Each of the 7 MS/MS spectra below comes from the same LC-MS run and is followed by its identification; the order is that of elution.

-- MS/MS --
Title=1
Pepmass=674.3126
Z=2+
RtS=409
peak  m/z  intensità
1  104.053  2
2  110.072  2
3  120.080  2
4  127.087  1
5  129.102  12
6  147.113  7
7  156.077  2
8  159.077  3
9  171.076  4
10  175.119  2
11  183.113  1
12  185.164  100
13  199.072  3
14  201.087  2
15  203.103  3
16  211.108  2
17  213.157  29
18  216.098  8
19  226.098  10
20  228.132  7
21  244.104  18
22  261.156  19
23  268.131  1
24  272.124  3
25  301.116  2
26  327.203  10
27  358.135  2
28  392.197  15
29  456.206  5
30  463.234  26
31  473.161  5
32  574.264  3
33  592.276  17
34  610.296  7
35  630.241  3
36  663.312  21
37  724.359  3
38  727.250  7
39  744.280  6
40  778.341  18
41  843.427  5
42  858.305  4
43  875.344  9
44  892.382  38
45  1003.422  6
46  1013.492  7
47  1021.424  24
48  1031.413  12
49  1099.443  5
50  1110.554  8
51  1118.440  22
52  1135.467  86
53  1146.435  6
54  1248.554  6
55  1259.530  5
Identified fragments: 147.113 y(1); 261.156 y(2); 392.197 y(3); 463.234 y(4); 592.276 y(5); 663.312 y(6); 778.341 y(7); 892.382 y(8); 1021.424 y(9); 1135.467 y(10); 1248.554 y(11); 213.157 b(2); 327.203 b(3); 129.102 y(1)-18; 574.264 y(5)-18; 1003.422 y(9)-18; 1118.440 y(10)-17; 185.164 a(2); 201.087 internal AE; 272.124 internal AEA; 301.116 internal NDA; 358.135 internal NEN; 473.161 internal NEND; 104.053 imm M
Proposed peptide: VINENDAEAMNK
Assignment confidence: high
Other possibilities: none found

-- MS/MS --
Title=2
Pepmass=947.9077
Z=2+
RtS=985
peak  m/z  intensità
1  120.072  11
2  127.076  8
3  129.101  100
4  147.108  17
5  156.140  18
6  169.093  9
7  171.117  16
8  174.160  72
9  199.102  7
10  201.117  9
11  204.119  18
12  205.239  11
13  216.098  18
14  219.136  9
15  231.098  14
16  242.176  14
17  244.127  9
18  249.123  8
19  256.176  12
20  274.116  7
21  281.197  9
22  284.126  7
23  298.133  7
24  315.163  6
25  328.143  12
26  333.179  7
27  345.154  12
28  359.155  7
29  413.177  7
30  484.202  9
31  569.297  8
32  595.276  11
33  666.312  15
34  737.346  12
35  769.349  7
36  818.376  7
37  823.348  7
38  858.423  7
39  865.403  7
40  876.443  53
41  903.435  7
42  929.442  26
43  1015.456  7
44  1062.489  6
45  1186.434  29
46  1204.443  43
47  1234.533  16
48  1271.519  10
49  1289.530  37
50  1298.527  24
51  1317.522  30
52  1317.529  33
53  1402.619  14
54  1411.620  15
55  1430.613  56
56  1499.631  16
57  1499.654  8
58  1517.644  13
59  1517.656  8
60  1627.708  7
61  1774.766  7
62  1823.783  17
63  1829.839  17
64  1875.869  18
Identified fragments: 333.179 y(3); 595.276 y(5); 666.312 y(6); 737.346 y(7); 865.403 y(8); 1298.527 y(12); 1411.620 y(13); 1823.783 y(17); 484.202 b(5); 769.349 b(8); 129.101 y(1)-18; 315.163 y(3)-18; 1062.489 y(10)-64; 1234.533 y(12)-64; 1430.613 b(14)-17
Proposed peptide: APEGELGDNM[Oxidation]QAAFDEGK
Assignment confidence: high
Other possibilities: none found

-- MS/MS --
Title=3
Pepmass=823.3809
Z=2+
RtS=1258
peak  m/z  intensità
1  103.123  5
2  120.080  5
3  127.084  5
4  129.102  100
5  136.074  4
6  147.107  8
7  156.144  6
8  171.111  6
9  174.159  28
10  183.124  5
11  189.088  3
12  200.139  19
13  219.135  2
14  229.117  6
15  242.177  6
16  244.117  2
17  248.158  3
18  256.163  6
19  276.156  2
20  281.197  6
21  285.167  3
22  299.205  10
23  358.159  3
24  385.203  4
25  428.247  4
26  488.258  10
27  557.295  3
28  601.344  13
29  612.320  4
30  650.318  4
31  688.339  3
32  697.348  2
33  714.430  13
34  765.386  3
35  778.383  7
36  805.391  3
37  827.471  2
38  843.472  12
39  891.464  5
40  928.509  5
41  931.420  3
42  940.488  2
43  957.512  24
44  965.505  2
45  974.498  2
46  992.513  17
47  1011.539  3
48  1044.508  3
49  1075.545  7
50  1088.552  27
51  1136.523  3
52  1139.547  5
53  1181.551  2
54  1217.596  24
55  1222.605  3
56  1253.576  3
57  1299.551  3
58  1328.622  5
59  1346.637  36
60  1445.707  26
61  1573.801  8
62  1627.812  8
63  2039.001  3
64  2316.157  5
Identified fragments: 276.156 y(2); 650.318 y(5); 778.383 y(6); 891.464 y(7); 992.513 y(8); 1139.547 y(9); 189.088 b(2); 129.102 y(1)-18; 827.471 y(7)-64; 928.509 y(8)-64; 974.498 y(8)-18; 1075.545 y(9)-64; 120.080 imm F
Proposed peptide: STGNFM[Oxidation]TLQQM[Oxidation]VEK
Assignment confidence: fairly high
Other possibilities: none found

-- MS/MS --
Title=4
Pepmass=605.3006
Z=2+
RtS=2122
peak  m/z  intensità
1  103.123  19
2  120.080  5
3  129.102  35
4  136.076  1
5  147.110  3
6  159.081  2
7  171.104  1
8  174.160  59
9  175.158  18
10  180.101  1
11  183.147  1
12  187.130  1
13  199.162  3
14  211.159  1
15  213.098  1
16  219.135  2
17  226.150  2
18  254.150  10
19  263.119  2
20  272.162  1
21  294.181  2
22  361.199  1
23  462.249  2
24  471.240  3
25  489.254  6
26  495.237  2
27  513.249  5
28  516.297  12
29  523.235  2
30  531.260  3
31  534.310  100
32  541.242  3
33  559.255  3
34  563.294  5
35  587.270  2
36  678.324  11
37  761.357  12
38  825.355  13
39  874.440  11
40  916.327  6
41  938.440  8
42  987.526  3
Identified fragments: 361.199 y(2); 462.249 y(3); 563.294 y(4); 678.324 y(5); 825.355 y(6); 938.440 y(7); 272.162 b(3); 761.357 y(6)-64; 874.440 y(7)-64; 987.526 y(8)-64; 254.150 b(3)-18
Proposed peptide: GTLLM[Oxidation]DTTWR
Assignment confidence: fairly high
Other possibilities: none found

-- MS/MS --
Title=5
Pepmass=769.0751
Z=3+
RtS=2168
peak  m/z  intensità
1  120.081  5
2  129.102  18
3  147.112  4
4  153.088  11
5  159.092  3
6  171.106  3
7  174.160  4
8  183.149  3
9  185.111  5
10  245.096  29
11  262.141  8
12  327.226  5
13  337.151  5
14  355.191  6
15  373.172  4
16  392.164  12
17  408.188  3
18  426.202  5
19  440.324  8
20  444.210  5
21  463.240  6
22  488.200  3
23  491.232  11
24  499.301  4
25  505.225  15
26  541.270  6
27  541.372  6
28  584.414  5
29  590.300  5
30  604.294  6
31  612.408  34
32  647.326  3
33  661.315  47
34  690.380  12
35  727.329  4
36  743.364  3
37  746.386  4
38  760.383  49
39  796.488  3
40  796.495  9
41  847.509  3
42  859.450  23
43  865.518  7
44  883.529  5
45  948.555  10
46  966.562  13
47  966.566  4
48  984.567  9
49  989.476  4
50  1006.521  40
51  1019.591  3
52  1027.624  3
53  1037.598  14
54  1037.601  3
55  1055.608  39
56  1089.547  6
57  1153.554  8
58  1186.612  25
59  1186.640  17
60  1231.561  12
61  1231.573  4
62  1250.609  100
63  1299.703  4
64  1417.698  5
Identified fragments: 147.112 y(1); 262.141 y(2); 505.225 y(4); 604.294 y(5); 661.315 y(6); 760.383 y(7); 859.450 y(8); 1006.521 y(9); 1153.554 y(10); 1250.609 y(11); 440.324 b(4); 541.372 b(5); 612.408 b(6); 796.495 b(8); 883.529 b(9); 984.567 b(10); 1055.608 b(11); 1299.703 b(13); 129.102 y(1)-18; 373.172 y(3)-18; 488.200 y(4)-17; 743.364 y(7)-17; 1186.612 y(11)-64; 865.518 b(9)-18; 966.562 b(10)-18; 1037.598 b(11)-18; 584.414 a(6); 245.096 internal PM[Oxidation]; 392.164 internal PM[Oxidation]F; 444.210 internal PSSTA; 491.232 internal PM[Oxidation]FV; 590.300 internal PM[Oxidation]FVV; 647.326 internal PM[Oxidation]FVVG; 120.081 imm F
Proposed peptide: KVVITAPSSTAPM[Oxidation]FVVGVNEDK
Assignment confidence: high
Other possibilities: none found

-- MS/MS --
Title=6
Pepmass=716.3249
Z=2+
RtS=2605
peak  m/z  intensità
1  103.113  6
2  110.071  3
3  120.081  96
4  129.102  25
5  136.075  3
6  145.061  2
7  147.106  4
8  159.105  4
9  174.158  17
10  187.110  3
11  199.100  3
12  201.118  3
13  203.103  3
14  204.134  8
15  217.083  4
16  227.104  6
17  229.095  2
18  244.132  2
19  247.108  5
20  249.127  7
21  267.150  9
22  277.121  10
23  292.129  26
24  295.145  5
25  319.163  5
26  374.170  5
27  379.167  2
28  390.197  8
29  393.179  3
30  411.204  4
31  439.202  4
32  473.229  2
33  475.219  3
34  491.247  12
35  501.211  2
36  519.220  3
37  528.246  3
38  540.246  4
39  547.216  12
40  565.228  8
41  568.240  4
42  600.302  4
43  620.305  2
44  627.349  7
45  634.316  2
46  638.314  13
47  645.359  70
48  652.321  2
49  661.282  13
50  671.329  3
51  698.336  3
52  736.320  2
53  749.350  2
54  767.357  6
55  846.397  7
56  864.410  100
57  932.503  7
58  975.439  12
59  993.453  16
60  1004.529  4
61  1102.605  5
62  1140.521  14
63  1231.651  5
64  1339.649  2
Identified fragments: 204.134 y(2); 319.163 y(3); 390.197 y(4); 491.247 y(5); 638.314 y(6); 767.357 y(7); 864.410 y(8); 993.453 y(9); 1140.521 y(10); 145.061 b(2); 292.129 b(3); 439.202 b(4); 568.240 b(5); 129.102 y(1)-18; 187.110 y(2)-17; 620.305 y(6)-18; 749.350 y(7)-18; 846.397 y(8)-18; 975.439 y(9)-18; 411.204 a(4); 540.246 a(5); 227.104 internal EP; 267.150 internal FF-28; 277.121 internal FE; 295.145 internal FF; 374.170 internal FEP; 475.219 internal PEFT; 661.282 internal PEFTAD; 120.081 imm F
Proposed peptide: SGFFEPEFTADGK
Assignment confidence: high
Other possibilities: none found

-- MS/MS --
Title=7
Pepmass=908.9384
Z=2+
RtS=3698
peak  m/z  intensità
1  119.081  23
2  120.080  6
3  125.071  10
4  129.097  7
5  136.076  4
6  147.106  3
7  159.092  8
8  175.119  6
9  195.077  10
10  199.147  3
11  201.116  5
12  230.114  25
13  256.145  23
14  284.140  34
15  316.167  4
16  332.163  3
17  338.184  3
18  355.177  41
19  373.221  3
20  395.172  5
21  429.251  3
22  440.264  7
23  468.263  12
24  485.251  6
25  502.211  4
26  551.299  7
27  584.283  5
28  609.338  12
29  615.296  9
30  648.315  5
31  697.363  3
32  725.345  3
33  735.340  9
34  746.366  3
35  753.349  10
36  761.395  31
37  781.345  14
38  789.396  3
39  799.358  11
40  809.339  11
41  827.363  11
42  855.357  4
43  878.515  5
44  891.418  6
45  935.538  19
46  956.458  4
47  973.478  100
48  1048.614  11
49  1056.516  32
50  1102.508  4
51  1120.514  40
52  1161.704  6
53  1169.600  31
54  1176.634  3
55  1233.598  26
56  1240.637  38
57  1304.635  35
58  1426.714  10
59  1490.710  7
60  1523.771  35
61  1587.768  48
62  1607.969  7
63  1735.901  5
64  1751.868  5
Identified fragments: 175.119 y(1); 338.184 y(2); 485.251 y(3); 648.315 y(4); 761.395 y(5); 973.478 y(7); 1120.514 y(8); 1233.598 y(9); 1304.635 y(10); 1490.710 y(11); 1587.768 y(12); 230.114 b(2); 584.283 b(5); 697.363 b(6); 956.458 y(7)-17; 1056.516 y(8)-64; 1102.508 y(8)-18; 1169.600 y(9)-64; 1240.637 y(10)-64; 1426.714 y(11)-64; 1523.771 y(12)-64; 256.145 internal PW-28; 284.140 internal PW; 332.163 internal AIM[Oxidation]; 355.177 internal PWA; 468.263 internal PWAI; 615.296 internal PWAIM[Oxidation]; 120.080 imm F; 136.076 imm Y; 159.092 imm W
Proposed peptide: TQPWAIM[Oxidation]PDLYFYR
Assignment confidence: high
Other possibilities: none found

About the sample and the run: The proteins were cleaved with trypsin.